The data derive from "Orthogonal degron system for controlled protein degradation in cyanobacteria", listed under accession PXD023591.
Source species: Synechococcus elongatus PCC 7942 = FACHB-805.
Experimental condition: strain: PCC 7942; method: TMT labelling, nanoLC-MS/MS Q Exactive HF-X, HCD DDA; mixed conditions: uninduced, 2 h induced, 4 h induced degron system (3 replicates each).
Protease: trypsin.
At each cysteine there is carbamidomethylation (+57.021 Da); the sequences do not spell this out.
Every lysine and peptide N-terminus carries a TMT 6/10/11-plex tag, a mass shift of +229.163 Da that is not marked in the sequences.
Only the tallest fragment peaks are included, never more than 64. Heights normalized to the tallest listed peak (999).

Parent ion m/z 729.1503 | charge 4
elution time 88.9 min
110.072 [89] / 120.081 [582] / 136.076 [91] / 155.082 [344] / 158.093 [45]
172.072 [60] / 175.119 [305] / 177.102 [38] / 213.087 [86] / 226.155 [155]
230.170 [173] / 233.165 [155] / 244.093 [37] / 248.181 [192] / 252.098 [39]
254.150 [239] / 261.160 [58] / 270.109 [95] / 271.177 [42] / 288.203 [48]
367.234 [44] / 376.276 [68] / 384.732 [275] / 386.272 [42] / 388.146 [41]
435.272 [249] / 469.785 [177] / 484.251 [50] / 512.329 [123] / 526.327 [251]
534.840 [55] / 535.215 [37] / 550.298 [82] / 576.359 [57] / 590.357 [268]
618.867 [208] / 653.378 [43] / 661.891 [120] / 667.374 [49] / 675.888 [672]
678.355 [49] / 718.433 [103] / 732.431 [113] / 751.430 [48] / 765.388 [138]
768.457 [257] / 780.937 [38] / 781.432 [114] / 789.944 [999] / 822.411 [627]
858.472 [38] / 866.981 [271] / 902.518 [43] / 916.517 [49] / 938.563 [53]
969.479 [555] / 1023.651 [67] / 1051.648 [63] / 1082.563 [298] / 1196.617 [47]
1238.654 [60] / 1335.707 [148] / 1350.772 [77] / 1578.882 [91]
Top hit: RLGPDIGLQGNIDPGVLFGSQDFIR [99%]
Modifications: only the fixed ones
Theoretical neutral mass: 2912.5711 Da
Intensity explained: 87%
Cleavages seen: 20 of 24
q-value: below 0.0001
From protein: Uroporphyrinogen decarboxylase (hemE, P16891)
Protein positions: 280-304
Protein's organism: Synechococcus elongatus
Observed mass: 2912.572 Da
What each peak is:
110.072 [89] [n/a] / 120.081 [582] [immonium F] / 136.076 [91] [n/a] / 155.082 [344] [int GP] / 158.093 [45] [y1-NH3]
172.072 [60] [int GN] / 175.119 [305] [y1] / 177.102 [38] [n/a] / 213.087 [86] [int PD] / 226.155 [155] [n/a]
230.170 [173] [intact tag] / 233.165 [155] [int LF-CO] / 244.093 [37] [int QD] / 248.181 [192] [n/a] / 252.098 [39] [n/a]
254.150 [239] [int PGV] / 261.160 [58] [int LF] / 270.109 [95] [int GPD] / 271.177 [42] [y2-NH3] / 288.203 [48] [y2]
367.234 [44] [int PGVL] / 376.276 [68] [n/a] / 384.732 [275] [b5++] / 386.272 [42] [b1] / 388.146 [41] [int GSQD]
435.272 [249] [y3] / 469.785 [177] [b7++] / 484.251 [50] [n/a] / 512.329 [123] [n/a] / 526.327 [251] [b8++]
534.840 [55] [n/a] / 535.215 [37] [n/a] / 550.298 [82] [y4] / 576.359 [57] [n/a] / 590.357 [268] [b9++]
618.867 [208] [b10++] / 653.378 [43] [n/a] / 661.891 [120] [n/a] / 667.374 [49] [b11-NH3++] / 675.888 [672] [b11++]
678.355 [49] [y5] / 718.433 [103] [n/a] / 732.431 [113] [b12++] / 751.430 [48] [b5-NH3] / 765.388 [138] [y6]
768.457 [257] [b5] / 780.937 [38] [b13-H2O++] / 781.432 [114] [b13-NH3++] / 789.944 [999] [b13++] / 822.411 [627] [y7]
858.472 [38] [b15-NH3++] / 866.981 [271] [b15++] / 902.518 [43] [n/a] / 916.517 [49] [b16++] / 938.563 [53] [b7]
969.479 [555] [y8] / 1023.651 [67] [a8] / 1051.648 [63] [b8] / 1082.563 [298] [y9] / 1196.617 [47] [n/a]
1238.654 [60] [y11] / 1335.707 [148] [y12] / 1350.772 [77] [b11] / 1578.882 [91] [b13]